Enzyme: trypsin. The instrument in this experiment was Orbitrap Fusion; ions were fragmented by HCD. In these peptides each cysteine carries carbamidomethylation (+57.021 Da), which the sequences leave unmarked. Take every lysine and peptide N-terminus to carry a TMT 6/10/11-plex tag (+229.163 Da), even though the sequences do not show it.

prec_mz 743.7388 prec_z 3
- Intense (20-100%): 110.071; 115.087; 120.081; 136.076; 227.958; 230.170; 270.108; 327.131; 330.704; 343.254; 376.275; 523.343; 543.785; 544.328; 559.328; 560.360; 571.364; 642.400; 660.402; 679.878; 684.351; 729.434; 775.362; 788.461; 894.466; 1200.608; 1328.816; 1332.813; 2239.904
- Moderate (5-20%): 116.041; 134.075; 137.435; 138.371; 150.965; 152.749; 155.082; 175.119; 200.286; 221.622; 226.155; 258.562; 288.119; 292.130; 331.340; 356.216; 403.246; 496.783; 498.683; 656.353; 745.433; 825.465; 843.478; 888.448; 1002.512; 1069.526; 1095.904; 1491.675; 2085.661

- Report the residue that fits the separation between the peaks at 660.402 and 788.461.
  Delta = 128.059; match: glutamine (Q) (residue mass 128.059).

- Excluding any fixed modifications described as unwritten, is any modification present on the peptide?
  Modifications to report: none.

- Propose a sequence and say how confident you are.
  IVEASNNENLQQHFK
ID confidence: 99%

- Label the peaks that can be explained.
    110.071 imm(H)
  120.081 imm(F)
  230.170 tag ion
  270.108 int EAS-H2O
  288.119 int EAS
  330.704 y3++
  343.254 b1
  376.275 y1
  523.343 y2
  571.364 b3
  642.400 b4
  660.402 y3
  729.434 b5
  788.461 y4
  825.465 b6-H2O
  843.478 b6
  1069.526 b8-NH3
  1200.608 b9

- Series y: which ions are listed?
  y1, y2, y3 and y4.

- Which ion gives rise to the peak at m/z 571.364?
  It is b3 at m/z 571.364: the first 3 residues (IVE), charge 1+.

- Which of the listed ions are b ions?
  b1, b3, b4, b5, b6 and b9.

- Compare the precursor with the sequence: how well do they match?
  The deviation from the calculated m/z of 743.7391 is -0.4 ppm.